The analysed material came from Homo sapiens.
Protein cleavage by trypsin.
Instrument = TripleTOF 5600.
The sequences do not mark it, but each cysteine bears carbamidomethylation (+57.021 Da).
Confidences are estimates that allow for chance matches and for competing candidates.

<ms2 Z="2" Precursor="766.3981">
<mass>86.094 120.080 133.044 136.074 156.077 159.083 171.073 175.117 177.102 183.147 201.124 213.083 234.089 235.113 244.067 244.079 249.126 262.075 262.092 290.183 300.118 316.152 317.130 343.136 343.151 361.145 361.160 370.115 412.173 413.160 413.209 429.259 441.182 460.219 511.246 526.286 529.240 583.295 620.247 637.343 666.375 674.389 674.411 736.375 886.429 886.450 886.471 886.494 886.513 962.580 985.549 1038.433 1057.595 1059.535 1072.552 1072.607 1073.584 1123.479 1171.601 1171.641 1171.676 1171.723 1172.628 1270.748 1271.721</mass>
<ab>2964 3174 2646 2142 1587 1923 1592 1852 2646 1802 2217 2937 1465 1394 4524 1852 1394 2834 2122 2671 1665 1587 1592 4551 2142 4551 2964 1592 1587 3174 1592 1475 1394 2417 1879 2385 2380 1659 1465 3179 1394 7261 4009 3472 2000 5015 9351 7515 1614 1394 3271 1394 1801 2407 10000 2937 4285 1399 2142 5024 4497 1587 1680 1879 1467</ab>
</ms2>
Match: CTVVSVPDSLLWR
Match probability: 99%
Formula: C68H110N18O20S
Monoisotopic mass: 1530.7864 Da
Precursor error: -3.1 ppm
Matched intensity: 36%
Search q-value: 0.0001
Stretches of unproven order: C1-V3, P7-D8, S9-L11
Peak assignments:
ion	m/z
y1 +R	175.117
y5	674.389
y7 +PD	886.471
y8 +V	985.549
y9 +S	1072.552
y10 +V	1171.641
b3 +CTV	361.160
b4 +V	460.219
b11	1171.601
b2-18	244.079
b3-18	343.136
b5-18	529.240
a1	133.044
a2	234.089
internal PDS	300.118
internal PDSLL	526.286
imm(L/I)	86.094